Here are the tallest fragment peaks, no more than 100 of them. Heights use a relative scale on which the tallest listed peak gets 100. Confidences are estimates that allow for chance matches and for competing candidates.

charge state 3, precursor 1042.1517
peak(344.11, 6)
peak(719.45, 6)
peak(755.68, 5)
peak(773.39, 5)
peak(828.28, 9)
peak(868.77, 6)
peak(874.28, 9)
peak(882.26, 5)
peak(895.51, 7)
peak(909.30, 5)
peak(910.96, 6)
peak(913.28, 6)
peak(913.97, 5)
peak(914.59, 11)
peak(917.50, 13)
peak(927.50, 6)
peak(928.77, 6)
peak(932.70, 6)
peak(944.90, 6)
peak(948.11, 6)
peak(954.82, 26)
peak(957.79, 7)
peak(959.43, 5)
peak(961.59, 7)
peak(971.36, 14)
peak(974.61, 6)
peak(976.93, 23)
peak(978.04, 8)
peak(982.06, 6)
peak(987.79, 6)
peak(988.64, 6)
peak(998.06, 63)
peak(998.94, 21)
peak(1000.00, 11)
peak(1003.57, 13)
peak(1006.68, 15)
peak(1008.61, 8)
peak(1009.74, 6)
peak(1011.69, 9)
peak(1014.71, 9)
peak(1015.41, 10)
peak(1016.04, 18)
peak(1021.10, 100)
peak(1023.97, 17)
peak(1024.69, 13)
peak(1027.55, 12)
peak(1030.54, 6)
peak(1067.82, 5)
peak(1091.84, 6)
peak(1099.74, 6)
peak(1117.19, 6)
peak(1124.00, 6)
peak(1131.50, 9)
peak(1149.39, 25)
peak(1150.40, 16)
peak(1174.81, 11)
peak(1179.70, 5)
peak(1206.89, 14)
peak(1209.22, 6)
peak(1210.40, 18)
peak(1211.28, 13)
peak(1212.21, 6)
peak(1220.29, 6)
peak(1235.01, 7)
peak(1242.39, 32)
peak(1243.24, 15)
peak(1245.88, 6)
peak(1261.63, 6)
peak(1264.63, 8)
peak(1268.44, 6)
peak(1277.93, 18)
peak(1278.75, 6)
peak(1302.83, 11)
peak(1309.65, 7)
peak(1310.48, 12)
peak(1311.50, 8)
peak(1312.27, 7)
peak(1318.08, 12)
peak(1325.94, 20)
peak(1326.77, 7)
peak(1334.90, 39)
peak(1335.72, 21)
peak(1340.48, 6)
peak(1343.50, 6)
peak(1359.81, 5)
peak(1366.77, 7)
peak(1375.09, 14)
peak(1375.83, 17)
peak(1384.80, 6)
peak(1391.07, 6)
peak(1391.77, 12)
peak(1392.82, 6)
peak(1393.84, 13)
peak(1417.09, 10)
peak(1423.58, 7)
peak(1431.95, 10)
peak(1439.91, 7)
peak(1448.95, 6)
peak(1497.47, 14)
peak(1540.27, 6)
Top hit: MPDLNAADVEAAMRM(ox)VEGTARSM(ox)GIVIED - 0.50 / MPDLNAADVEAAM(ox)RMVEGTARSM(ox)GIVIED - 0.45
Localization is not certain.
Source protein: Large ribosomal subunit protein uL11 (rplK, Q06796); Residues: 113-141; Protein's organism: Bacillus subtilis; Neutral mass: 3123.433 Da
Ions assigned (best match): b3 344.11, b8 828.28, b9 927.50, b18^2+ 959.43, b28^3+ 998.06, y20^2+ 1099.74, y21^2+ 1149.39, y22^2+ 1206.89, y23^2+ 1242.39, y12 1264.63, y24^2+ 1277.93, b25^2+ or y25-18^2+ 1325.94, y25^2+ 1334.90, b26^2+ 1375.09, y26^2+ 1391.07, y13 1393.84, b27^2+ 1431.95, y27^2+ 1448.95, y28^2+ 1497.47

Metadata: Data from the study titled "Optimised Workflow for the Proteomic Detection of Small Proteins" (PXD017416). The material is from Bacillus subtilis subsp. subtilis str. 168. The protease used was trypsin. The experiment used CID for fragmentation. MS2 resolution: low (0.5 m/z tolerance).